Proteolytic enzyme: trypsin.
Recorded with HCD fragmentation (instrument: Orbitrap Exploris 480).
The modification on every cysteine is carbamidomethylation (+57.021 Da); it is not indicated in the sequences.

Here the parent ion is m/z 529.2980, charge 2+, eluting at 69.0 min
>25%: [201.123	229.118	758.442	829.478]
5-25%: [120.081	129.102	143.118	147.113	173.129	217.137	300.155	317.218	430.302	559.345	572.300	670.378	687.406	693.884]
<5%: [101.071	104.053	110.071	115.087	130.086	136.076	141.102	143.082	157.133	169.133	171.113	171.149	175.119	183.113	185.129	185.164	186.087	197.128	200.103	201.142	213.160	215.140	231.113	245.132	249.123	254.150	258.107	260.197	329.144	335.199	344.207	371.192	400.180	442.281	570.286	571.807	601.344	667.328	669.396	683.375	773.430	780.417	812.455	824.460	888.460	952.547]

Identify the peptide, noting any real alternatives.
{"DLAAQELGLK": "firm, 99%"}

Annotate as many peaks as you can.
147.11: y1+; 260.20: y2+; 317.22: y3+; 430.30: y4+; 559.35: y5+; 687.41: y6+; 344.21: y6++; 758.44: y7+; 829.48: y8+; 229.12: b2+; 300.16: b3+; 371.19: b4+; 129.10: y1-H2O+; 130.09: y1-NH3+; 669.40: y6-H2O+; 670.38: y6-NH3+; 335.20: y6-H2O++; 812.46: y8-NH3+; 201.12: a2+; 115.09: internal-AA-CO; 143.08: internal-AA; 143.12: internal-LG-CO; 157.13: internal-LA-CO; 171.11: internal-LG; 185.13: internal-LA; 200.10: internal-AQ; 258.11: internal-QE; 329.14: internal-AQE; 400.18: internal-AAQE; 101.07: Imm-Q

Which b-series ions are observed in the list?
b2, b3 and b4.

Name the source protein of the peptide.
Formate-dependent phosphoribosylglycinamide formyltransferase (purT_1, A0A6N2U456, Bacteroides intestinalis), residues 108 to 117; number of other genes with the same peptide: 1.

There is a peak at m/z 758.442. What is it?
The peak at m/z 758.442 is assigned to y7+, which represents the last 7 residues (AQELGLK), charge 1+.

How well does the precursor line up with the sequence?
Error -0.1 ppm vs. calculated m/z 529.2980.